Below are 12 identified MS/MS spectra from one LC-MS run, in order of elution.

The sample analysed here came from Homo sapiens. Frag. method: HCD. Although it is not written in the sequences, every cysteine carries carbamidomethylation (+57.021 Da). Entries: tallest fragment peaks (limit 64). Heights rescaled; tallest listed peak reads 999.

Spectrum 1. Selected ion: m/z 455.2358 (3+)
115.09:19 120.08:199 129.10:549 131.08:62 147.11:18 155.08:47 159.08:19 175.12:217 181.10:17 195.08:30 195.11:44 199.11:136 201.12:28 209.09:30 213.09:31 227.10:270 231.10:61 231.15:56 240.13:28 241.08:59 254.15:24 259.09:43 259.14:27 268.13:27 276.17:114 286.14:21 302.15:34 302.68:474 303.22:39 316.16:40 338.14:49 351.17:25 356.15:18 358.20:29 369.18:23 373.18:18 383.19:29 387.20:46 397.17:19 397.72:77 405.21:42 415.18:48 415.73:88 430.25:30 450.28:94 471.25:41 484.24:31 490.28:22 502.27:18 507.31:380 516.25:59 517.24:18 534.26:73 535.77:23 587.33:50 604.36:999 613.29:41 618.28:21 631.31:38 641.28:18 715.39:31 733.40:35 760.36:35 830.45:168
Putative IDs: {"FKEEPEPGFKR": "90%"}
Modifications: none
Calculated mass: 1362.6932 Da
Mass error: -5.6 ppm
What each peak is: imm. F 120.08, int PG 155.08, y1 175.12, int EP-CO 199.11, int EP-H2O 209.09, int EP 227.10, int EE-CO 231.10, int EE-H2O 241.08, y4 2+ 254.15, int EE 259.09, b2-NH3 259.14, b2 276.17, int PGF 302.15, y5 2+ 302.68, y2 303.22, b5 2+ 316.16, int EEP-H2O 338.14, int EEP 356.15, y6-H2O 2+ 358.20, b3-H2O 387.20, b3 405.21, y7 2+ 415.73, int PGFK 430.25, y3 450.28, y8-H2O 2+ 471.25, int KEEP 484.24, y4-NH3 490.28, y4 507.31, b4-H2O 516.25, b4 534.26, y9-H2O 2+ 535.77, y5-NH3 587.33, y5 604.36, b5 631.31, y6-H2O 715.39, y6 733.40, b6 760.36, y7 830.45

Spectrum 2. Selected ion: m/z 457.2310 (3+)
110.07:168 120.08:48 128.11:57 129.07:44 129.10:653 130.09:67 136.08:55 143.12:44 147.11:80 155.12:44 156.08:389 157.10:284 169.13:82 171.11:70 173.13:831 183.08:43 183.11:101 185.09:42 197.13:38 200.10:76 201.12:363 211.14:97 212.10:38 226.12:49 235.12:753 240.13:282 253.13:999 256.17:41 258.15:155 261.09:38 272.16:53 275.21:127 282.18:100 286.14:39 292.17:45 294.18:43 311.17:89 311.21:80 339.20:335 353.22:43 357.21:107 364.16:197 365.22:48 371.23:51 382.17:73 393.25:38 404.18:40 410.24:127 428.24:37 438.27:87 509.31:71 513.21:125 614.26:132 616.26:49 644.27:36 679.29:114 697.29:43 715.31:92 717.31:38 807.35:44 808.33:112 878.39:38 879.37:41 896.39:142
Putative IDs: {"VGVTVAQTTMEPH": "99%"}
Modifications: none
Calculated mass: 1368.6708 Da
Mass error: +0.3 ppm
What each peak is: imm. H 110.07, a2 129.10, int VA-CO 143.12, y1 156.08, b2 157.10, int VA 171.11, int VT-CO 173.13, int VT-H2O 183.11, int AQ 200.10, int VT 201.12, y2-H2O 235.12, int GVT-H2O 240.13, y2 253.13, b3 256.17, int GVT 258.15, int ME 261.09, int TVA 272.16, b4-H2O 339.20, b4 357.21, y3-H2O 364.16, int VTVA 371.23, y3 382.17, b5-H2O 438.27, b6-H2O 509.31, y4 513.21, y5 614.26, y6-H2O 697.29, y6 715.31, y8-H2O 896.39

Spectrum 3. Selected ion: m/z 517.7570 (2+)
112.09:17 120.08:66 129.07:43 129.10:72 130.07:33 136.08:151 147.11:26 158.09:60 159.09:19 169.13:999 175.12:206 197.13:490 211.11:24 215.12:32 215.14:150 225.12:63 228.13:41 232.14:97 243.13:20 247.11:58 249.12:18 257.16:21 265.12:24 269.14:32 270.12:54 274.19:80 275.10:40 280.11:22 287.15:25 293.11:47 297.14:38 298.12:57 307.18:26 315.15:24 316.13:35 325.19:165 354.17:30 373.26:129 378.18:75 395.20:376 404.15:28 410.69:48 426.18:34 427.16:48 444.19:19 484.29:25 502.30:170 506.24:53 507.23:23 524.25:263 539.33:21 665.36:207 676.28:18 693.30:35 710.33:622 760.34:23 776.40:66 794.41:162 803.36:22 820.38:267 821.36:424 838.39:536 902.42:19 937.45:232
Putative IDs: {"PVQWEYGR": "99%"}
Modifications: none
Calculated mass: 1033.4981 Da
Mass error: +1.3 ppm
What each peak is: imm. R-NH3 112.09, imm. Y 136.08, y1-NH3 158.09, imm. W 159.09, a2 169.13, y1 175.12, b2 197.13, y2-NH3 215.12, int VQ 228.13, y2 232.14, int EY-CO 265.12, int EY-H2O 275.10, int QW-CO 287.15, int EY 293.11, int WE-H2O 298.12, b3-H2O 307.18, int QW 315.15, int WE 316.13, b3 325.19, y3-NH3 378.18, y3 395.20, y6-H2O 2+ 410.69, int QWE-H2O 426.18, int QWE 444.19, y4-H2O 506.24, y4 524.25, y5-NH3 693.30, y5 710.33, y6-H2O 820.38, y6-NH3 821.36, y6 838.39, y7 937.45

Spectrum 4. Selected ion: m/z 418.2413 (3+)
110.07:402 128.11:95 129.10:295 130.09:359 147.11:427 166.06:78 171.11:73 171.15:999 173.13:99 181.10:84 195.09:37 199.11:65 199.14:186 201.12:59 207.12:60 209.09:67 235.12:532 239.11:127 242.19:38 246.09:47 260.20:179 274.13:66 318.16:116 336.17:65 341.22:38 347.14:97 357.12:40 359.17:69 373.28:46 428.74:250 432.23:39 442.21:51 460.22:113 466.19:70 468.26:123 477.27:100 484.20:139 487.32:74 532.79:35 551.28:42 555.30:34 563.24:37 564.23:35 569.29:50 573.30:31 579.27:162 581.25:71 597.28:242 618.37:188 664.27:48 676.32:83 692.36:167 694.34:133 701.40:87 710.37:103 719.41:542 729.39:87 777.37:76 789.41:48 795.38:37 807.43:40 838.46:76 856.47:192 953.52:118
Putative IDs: {"VVTPHTMNLLK": "99%"}
Modifications: none
Calculated mass: 1251.7009 Da
Mass error: +0.9 ppm
What each peak is: imm. H 110.07, y1-H2O 129.10, y1-NH3 130.09, y1 147.11, int TP-CO 171.11, a2 171.15, int VT-CO 173.13, int TP-H2O 181.10, int TP 199.11, b2 199.14, int VT 201.12, int PH-CO 207.12, int PH 235.12, int HT 239.11, y2-H2O 242.19, int MN 246.09, y2 260.20, int TPH-H2O 318.16, int TPH 336.17, int NLL 341.22, int TMN 347.14, int MNL 359.17, y3 373.28, y7 2+ 428.74, int TMNL 460.22, y8-H2O 2+ 468.26, y8 2+ 477.27, int HTMN 484.20, y4 487.32, int PHTMN 581.25, y5 618.37, int PHTMNL 694.34, y6-H2O 701.40, y6 719.41, y7-H2O 838.46, y7 856.47, y8 953.52

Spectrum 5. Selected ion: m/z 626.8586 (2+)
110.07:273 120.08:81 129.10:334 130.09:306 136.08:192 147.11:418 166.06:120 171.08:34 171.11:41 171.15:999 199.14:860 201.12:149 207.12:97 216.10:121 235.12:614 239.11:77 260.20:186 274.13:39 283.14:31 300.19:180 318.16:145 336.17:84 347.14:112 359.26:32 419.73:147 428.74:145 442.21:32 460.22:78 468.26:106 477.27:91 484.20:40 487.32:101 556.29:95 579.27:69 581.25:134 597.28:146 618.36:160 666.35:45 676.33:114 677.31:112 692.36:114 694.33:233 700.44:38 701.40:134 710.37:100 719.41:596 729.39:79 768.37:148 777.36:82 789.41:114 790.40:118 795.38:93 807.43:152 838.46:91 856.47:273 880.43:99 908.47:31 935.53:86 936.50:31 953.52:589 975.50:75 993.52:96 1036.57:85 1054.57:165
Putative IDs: {"VVTPHTMNLLK": "99%"}
Modifications: none
Calculated mass: 1251.7009 Da
Mass error: +1.4 ppm
What each peak is: imm. H 110.07, y1-H2O 129.10, y1-NH3 130.09, y1 147.11, a2 171.15, b2 199.14, int VT 201.12, int PH-CO 207.12, int PH 235.12, int HT 239.11, y2 260.20, b3 300.19, int TPH-H2O 318.16, int TPH 336.17, int TMN 347.14, y7-H2O 2+ 419.73, y7 2+ 428.74, int TMNL 460.22, y8-H2O 2+ 468.26, y8 2+ 477.27, int HTMN 484.20, y4 487.32, int PHTMN 581.25, y5 618.36, int PHTMNL 694.33, y6-H2O 701.40, y6 719.41, y7-H2O 838.46, y7 856.47, b8 880.43, y8-NH3 936.50, y8 953.52, b9-H2O 975.50, b9 993.52, y9-H2O 1036.57, y9 1054.57

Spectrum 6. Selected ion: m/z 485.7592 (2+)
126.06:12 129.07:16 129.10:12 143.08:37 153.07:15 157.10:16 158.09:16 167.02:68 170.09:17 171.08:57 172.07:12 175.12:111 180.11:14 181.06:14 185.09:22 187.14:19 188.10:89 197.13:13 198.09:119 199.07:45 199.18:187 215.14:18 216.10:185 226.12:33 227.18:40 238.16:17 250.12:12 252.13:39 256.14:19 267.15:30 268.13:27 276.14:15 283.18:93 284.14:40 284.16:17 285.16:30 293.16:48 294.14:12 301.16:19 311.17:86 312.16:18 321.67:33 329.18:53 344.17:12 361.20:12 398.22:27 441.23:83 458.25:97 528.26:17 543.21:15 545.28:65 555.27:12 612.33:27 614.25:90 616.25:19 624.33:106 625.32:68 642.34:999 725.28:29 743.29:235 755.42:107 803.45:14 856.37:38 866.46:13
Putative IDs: {"NTLPSPWR": "99%"}
Modifications: none
Calculated mass: 969.5032 Da
Mass error: +0.7 ppm
What each peak is: int PS-CO 157.10, y1-NH3 158.09, y1 175.12, int PS 185.09, int TL-CO 187.14, a2 188.10, int TL-H2O 197.13, b2-H2O 198.09, b2-NH3 199.07, int TL 215.14, b2 216.10, int PW-CO 256.14, int PW 284.14, b3-H2O 311.17, b3-NH3 312.16, y5 2+ 321.67, b3 329.18, y2-NH3 344.17, y2 361.20, y3-NH3 441.23, y3 458.25, y4-NH3 528.26, y4 545.28, y5-H2O 624.33, y5 642.34, y6 755.42

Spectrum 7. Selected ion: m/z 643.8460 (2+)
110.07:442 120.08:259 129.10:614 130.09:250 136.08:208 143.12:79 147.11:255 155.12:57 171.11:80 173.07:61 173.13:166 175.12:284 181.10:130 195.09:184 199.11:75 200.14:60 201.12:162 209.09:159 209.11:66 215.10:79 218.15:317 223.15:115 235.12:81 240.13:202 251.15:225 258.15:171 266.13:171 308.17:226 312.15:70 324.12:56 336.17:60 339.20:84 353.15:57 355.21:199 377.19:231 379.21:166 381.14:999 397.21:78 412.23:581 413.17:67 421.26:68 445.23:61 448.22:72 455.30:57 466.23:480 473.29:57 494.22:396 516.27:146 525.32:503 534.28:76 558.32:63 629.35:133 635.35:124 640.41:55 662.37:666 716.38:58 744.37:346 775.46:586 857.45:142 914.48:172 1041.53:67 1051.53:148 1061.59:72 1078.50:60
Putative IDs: {"EPN(deam)GILHIGHAK": "99%"}
Modifications: deamidation on N3
Calculated mass: 1285.6779 Da
Mass error: -0.3 ppm
What each peak is: imm. H 110.07, y1-H2O 129.10, y1-NH3 130.09, int GI-CO 143.12, y1 147.11, int GI 171.11, int GH 195.09, a2 199.11, y2-H2O 200.14, y2-NH3 201.12, b2-H2O 209.09, y2 218.15, int LH-CO 223.15, int LH 251.15, int GHA 266.13, int HIG 308.17, b3-H2O 324.12, y3 355.21, int IGHA 379.21, b4-H2O 381.14, y4 412.23, int GILH 421.26, int HIGH 445.23, y9 2+ 473.29, b5-H2O 494.22, y5 525.32, y6 662.37, b7-H2O 744.37, y7 775.46, b8-H2O 857.45, b9-H2O 914.48, b10-H2O 1051.53

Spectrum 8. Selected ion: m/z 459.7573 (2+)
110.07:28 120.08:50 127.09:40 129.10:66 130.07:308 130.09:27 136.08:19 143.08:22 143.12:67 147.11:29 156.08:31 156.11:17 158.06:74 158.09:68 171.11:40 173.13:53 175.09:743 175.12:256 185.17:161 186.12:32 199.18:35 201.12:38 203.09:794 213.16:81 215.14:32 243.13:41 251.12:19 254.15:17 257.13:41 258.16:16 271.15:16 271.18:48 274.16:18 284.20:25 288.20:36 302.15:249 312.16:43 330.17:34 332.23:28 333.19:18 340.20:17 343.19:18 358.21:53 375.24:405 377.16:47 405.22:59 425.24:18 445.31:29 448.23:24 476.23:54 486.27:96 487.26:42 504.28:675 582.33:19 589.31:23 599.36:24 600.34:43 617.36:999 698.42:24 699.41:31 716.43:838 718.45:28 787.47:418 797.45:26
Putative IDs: {"MAVLESLR": "99%"}
Modifications: none
Calculated mass: 917.5004 Da
Mass error: -0.4 ppm
What each peak is: int AV-CO 143.12, y1-NH3 158.09, int AV 171.11, int SL-CO 173.13, a2 175.09, y1 175.12, int VL-CO 185.17, int SL 201.12, b2 203.09, int VL 213.16, int LE-CO 215.14, int LE 243.13, y2-NH3 271.18, a3 274.16, int AVL 284.20, y2 288.20, b3 302.15, int LES-H2O 312.16, int LES 330.17, y3-NH3 358.21, y3 375.24, y4-H2O 486.27, y4 504.28, y5-H2O 599.36, y5-NH3 600.34, y5 617.36, y6-H2O 698.42, y6 716.43, y7 787.47

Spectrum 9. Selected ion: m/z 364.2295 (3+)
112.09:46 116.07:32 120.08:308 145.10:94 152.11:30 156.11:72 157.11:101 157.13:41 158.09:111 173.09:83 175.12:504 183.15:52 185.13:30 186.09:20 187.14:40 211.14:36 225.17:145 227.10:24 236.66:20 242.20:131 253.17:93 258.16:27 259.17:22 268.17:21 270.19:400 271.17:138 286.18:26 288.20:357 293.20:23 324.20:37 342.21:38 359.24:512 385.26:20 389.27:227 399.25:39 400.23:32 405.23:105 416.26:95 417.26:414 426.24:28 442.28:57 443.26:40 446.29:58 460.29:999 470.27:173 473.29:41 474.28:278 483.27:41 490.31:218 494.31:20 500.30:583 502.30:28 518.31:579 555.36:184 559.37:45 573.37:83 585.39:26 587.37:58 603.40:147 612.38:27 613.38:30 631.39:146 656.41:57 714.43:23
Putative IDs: {"RLFTLTALR": "99%"}
Modifications: none
Calculated mass: 1089.6659 Da
Mass error: +0.7 ppm
What each peak is: imm. R-NH3 112.09, imm. F 120.08, int TA-CO 145.10, y1-H2O 157.11, int AL-CO 157.13, y1-NH3 158.09, int TA 173.09, y1 175.12, int AL 185.13, a2 242.20, b2-NH3 253.17, int LTA-H2O 268.17, b2 270.19, y2-NH3 271.17, int LTA 286.18, y2 288.20, y3-NH3 342.21, y3 359.24, a3 389.27, b3-H2O 399.25, b3-NH3 400.23, b3 417.26, y4-H2O 442.28, y4-NH3 443.26, y4 460.29, a4 490.31, b4-H2O 500.30, b4 518.31, y5-H2O 555.36, y5 573.37, a5 603.40, b5-H2O 613.38, b5 631.39, y6-H2O 656.41, b6-H2O 714.43

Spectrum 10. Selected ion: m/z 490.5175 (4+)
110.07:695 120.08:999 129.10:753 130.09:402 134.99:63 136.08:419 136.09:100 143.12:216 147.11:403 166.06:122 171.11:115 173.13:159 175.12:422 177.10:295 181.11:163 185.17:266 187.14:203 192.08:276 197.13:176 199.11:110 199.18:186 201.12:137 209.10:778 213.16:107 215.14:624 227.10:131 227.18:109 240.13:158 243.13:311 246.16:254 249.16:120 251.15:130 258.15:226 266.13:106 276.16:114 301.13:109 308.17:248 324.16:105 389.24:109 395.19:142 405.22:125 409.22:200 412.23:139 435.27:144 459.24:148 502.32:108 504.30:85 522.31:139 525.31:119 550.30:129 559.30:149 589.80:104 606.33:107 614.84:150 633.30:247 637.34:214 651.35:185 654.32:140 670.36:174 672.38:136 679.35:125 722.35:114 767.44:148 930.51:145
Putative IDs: {"AHVTLELQHYHQLLEK": "99%"}
Modifications: none
Calculated mass: 1958.0374 Da
Mass error: +1.8 ppm
What each peak is: imm. H 110.07, y1-H2O 129.10, y1-NH3 130.09, imm. Y 136.08, y1 147.11, a2 181.11, b2 209.10, y2-H2O 258.15, y2 276.16, b3 308.17, y3 389.24, b4 409.22, y4 502.32, b5 522.31, y9-NH3 2+ 589.80, b6 651.35, y6 767.44, y7 930.51

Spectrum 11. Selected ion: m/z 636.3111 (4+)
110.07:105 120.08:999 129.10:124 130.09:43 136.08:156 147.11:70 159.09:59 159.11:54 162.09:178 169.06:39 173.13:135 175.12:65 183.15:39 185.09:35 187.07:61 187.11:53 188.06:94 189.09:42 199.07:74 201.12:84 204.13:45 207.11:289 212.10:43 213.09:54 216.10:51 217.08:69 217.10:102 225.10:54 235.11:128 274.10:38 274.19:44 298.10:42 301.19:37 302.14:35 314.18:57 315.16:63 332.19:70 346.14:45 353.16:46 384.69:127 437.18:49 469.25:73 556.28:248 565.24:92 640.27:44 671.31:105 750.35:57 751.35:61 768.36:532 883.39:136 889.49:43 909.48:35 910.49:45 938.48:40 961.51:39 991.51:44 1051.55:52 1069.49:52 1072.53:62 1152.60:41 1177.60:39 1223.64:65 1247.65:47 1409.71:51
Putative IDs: {"(ac)-DKFQFERLGYFSVDPDSHQGK": "90%"}
Modifications: acetylation on the N-terminus
Calculated mass: 2541.1925 Da
Mass error: +9.0 ppm
What each peak is: imm. H 110.07, imm. F 120.08, y1-H2O 129.10, y1-NH3 130.09, imm. Y 136.08, y1 147.11, int DP-CO 185.09, y2-NH3 187.11, y2 204.13, int FS-CO 207.11, int DP 213.09, int SH 225.10, int FS 235.11, int SVD 302.14, y3-H2O 314.18, y3-NH3 315.16, y3 332.19, int SHQ 353.16, y7 2+ 384.69, int PDSH 437.18, y4 469.25, y5 556.28, int PDSHQ 565.24, y6 671.31, y7-H2O 750.35, y7 768.36, y8 883.39, y10 1069.49

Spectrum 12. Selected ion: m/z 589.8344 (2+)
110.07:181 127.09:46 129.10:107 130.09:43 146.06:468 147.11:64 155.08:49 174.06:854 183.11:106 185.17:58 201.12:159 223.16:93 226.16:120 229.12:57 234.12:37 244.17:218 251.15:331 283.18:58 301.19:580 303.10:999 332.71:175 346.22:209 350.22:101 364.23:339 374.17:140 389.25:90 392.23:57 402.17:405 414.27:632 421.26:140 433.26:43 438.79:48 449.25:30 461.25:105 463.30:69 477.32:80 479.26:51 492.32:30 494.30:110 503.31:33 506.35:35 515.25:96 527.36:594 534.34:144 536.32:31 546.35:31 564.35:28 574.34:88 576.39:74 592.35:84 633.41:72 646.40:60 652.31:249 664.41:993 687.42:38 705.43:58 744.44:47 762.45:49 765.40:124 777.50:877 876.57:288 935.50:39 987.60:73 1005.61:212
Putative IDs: {"(carb)-MQVLHLLGPK": "90%"}
Modifications: carbamylation on the N-terminus
Calculated mass: 1177.6641 Da
Mass error: -8.4 ppm
What each peak is: imm. H 110.07, int GP-CO 127.09, y1-H2O 129.10, y1-NH3 130.09, y1 147.11, int GP 155.08, int LH-CO 223.16, y2-H2O 226.16, y2 244.17, int LH 251.15, y3-H2O 283.18, y3 301.19, y6 2+ 332.71, int VLH 350.22, int LHL 364.23, y7 2+ 389.25, y4 414.27, int HLLG 421.26, y8 2+ 438.79, int VLHL 463.30, int LHLL 477.32, y9-NH3 2+ 494.30, y5 527.36, y6 664.41, y7 777.50, y8 876.57, y9-NH3 987.60